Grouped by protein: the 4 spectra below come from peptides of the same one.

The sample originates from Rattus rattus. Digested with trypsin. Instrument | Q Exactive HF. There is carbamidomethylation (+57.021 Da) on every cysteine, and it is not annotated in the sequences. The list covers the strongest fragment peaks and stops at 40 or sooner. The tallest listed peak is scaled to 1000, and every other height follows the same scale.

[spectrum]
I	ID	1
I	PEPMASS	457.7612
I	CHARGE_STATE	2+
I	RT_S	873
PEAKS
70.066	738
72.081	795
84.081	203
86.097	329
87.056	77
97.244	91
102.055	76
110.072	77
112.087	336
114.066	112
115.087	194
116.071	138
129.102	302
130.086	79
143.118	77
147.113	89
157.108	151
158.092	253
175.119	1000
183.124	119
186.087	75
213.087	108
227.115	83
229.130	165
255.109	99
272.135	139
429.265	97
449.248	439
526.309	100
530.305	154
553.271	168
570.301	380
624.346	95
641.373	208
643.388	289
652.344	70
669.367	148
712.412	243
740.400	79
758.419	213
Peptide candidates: {"RDLANVAR": "99%"}
Fragment ions: imm(V) at 72.081, imm(L/I) at 86.097, imm(N) at 87.056, imm(R-NH3) at 112.087, y1-H2O at 157.108, y1-NH3 at 158.092, y1 at 175.119, AN internal at 186.087, y2-NH3 at 229.130, b2-NH3 at 255.109, b2 at 272.135, precursor-NH3++ at 449.248, y5 at 530.305, b5-NH3 at 553.271, b5 at 570.301, a6 at 641.373, y6 at 643.388, b6-NH3 at 652.344, b6 at 669.367, a7 at 712.412, b7 at 740.400, y7 at 758.419

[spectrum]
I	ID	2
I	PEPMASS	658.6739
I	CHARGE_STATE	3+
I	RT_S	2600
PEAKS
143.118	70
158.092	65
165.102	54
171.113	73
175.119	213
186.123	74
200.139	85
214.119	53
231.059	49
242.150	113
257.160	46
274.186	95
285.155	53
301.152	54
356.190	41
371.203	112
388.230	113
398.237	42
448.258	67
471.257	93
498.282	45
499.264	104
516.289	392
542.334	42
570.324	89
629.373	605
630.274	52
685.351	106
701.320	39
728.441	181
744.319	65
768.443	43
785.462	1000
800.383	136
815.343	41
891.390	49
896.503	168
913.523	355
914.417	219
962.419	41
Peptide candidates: {"VAKGDVN(deam)DNFQGVLQNVR": "98%"}
Fragment ions: a2 at 143.118, y1-NH3 at 158.092, b2 at 171.113, y1 at 175.119, KG internal at 186.123, AK internal at 200.139, NV internal at 214.119, N(deam)D internal at 231.059, LQ internal at 242.150, y2-NH3 at 257.160, y2 at 274.186, QGV internal at 285.155, KGD internal at 301.152, LQN internal at 356.190, y3-NH3 at 371.203, y3 at 388.230, QGVL internal at 398.237, b5 at 471.257, y4-NH3 at 499.264, y4 at 516.289, b6 at 570.324, y5 at 629.373, b7 at 685.351, y6 at 728.441, y7-NH3 at 768.443, y7 at 785.462, b8 at 800.383, y8 at 913.523, b9 at 914.417

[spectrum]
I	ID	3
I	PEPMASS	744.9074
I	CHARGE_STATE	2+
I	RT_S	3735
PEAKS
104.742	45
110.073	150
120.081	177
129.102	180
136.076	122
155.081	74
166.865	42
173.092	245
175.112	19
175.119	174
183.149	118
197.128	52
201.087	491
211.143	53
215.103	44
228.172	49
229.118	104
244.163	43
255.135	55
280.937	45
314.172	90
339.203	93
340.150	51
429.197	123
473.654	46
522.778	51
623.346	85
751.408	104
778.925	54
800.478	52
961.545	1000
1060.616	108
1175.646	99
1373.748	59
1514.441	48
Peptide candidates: {"AELDVPIQSIFTR": "99%"}
Fragment ions: imm(F) at 120.081, a2 at 173.092, y1 at 175.119, PI-CO internal at 183.149, VP internal at 197.128, b2 at 201.087, PI internal at 211.143, DV internal at 215.103, LD internal at 229.118, b3 at 314.172, PIQ internal at 339.203, b4 at 429.197, y5 at 623.346, y6 at 751.408, y8 at 961.545, y9 at 1060.616, y10 at 1175.646

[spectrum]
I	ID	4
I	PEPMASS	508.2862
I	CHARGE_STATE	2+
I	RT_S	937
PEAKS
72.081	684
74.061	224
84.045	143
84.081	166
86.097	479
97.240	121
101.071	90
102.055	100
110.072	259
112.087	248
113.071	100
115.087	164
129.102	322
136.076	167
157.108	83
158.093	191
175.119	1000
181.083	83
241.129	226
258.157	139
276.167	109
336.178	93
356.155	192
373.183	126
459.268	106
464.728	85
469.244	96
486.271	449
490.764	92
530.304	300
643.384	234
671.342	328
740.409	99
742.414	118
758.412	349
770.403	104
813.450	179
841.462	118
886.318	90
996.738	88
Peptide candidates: {"TRDLANVAR": "99%"}
Fragment ions: imm(V) at 72.081, a1 at 74.061, imm(L/I) at 86.097, imm(R-NH3) at 112.087, y1-H2O at 157.108, y1-NH3 at 158.093, y1 at 175.119, b2-NH3 at 241.129, b2 at 258.157, b6++ at 336.178, b3-NH3 at 356.155, b3 at 373.183, y4 at 459.268, b4-NH3 at 469.244, b4 at 486.271, y5 at 530.304, y6 at 643.384, b6 at 671.342, y7-H2O at 740.409, y7 at 758.412, b7 at 770.403, b8 at 841.462

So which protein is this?
Thrombospondin-1 (Thbs1, A0A0G2JV24, Rattus norvegicus).

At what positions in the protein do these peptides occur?
AELDVPIQSIFTR (177-189), TRDLANVAR (188-196), RDLANVAR (189-196), VAKGDVNDNFQGVLQNVR (199-216).

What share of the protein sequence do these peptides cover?
The peptides cover 38 of the 1171 residues, i.e. 3%.